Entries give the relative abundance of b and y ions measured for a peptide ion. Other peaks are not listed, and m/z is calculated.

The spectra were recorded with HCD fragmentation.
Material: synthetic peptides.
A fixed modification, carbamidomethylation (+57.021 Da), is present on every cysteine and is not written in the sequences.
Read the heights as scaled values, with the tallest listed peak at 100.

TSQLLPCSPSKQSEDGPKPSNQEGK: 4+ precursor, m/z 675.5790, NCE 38
147.113 15 y1
189.087 21 b2
204.134 43 y2
317.146 23 b3
333.177 11 y3
380.185 3 y7++
430.230 18 b4
458.216 4 y13+++
461.235 6 y4
492.759 2 y9++
521.270 36 y10++
543.314 3 b5
575.278 8 y5
578.783 9 y11++
633.973 4 y18+++
643.305 3 y12++
662.310 8 y6
686.821 8 y13++
687.316 13 y19+++
719.667 46 y20+++
750.850 7 y14++
757.362 7 y21+++
759.363 100 y7
814.897 7 y15++
858.413 9 y16++
887.458 7 y8
906.940 33 y17++
950.456 22 y18++
984.511 7 y9
1030.471 15 y19++
1041.532 32 y10
1078.997 15 y20++
1156.559 8 y11
1285.602 3 y12
1372.634 9 y13

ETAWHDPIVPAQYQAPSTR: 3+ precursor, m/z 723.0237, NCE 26
175.119 2 y1
411.709 5 y7++
460.251 31 y4
475.738 6 y8++
511.257 5 y9++
531.289 33 y5
559.783 100 y10++
573.783 2 b10++
609.317 11 y11++
625.273 6 b5
659.347 29 y6
673.330 2 b12++
740.300 19 b6
754.862 7 b13++
818.891 2 b14++
822.410 42 y7
837.353 3 b7
854.410 2 b15++
946.452 2 b17++
950.437 44 b8
1021.506 17 y9
1049.505 80 b9
1118.559 43 y10
1217.595 6 b11
1345.654 5 b12

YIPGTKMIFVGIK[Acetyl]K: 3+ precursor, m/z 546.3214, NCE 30
147.113 5 y1
277.155 13 b2
293.700 2 y5++
317.218 14 y2
367.234 1 y6++
374.207 10 b3
430.302 3 y3
487.324 27 y4
553.344 2 y9++
586.392 14 y5
603.868 3 y10++
632.378 6 y11++
680.905 100 y12++
733.461 13 y6
846.545 7 y7
977.585 9 y8
1105.680 1 y9

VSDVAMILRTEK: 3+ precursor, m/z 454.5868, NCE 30
147.113 22 y1
187.108 48 b2
276.155 2 y2
302.135 33 b3
377.203 5 y3
380.240 6 y6++
445.760 15 y7++
481.279 43 y8++
530.813 32 y9++
533.304 12 y4
588.326 40 y10++
631.842 100 y11++
646.388 41 y5
759.472 40 y6
890.513 45 y7
961.550 47 y8
1060.618 4 y9

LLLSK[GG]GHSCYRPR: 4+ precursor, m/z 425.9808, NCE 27
175.119 1 y1
227.175 16 b2
272.172 1 y2
419.703 6 y6++
425.544 9 y9+++
454.555 40 y10+++
477.250 1 b11+++
488.233 7 y7++
492.249 100 y11+++
516.743 42 y8++
529.944 25 y12+++
637.812 21 y9++
681.328 72 y10++
737.870 8 y11++

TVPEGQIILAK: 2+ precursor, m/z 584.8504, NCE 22
201.123 6 b2
484.792 100 y9++
742.482 1 y7
968.578 14 y9